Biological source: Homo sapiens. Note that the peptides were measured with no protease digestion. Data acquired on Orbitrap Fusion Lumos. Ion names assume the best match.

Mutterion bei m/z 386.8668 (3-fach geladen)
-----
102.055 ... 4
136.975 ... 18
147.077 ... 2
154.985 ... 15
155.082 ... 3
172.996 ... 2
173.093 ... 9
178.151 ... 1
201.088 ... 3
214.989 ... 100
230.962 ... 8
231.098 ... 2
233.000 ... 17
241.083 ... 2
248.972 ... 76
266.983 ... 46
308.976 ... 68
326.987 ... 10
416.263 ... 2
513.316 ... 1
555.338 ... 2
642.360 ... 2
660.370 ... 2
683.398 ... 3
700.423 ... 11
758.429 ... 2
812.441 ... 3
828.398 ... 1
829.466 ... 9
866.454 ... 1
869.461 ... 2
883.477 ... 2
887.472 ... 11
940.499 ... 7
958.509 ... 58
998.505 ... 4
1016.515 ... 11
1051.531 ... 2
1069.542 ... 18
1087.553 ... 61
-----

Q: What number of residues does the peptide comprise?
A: 10 residues in total.

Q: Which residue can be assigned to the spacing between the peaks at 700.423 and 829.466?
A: The separation is 129.043, consistent with glutamate (E) at residue mass 129.043.

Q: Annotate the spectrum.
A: y2 = 147.077 | y4 = 416.263 | y6 = 700.423 | y7 = 829.466 | y8 = 958.509 | y9 = 1087.553 | b2 = 201.088 | b9 = 1069.542 | y5-17 = 555.338 | y6-17 = 683.398 | y7-17 = 812.441 | y8-18 = 940.499 | b9-18 = 1051.531 | a2 = 173.093 | imm(E) = 102.055

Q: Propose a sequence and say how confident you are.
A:
1. AEEEQRRLGA (99%)

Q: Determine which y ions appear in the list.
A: y2, y4, y6, y7, y8 and y9.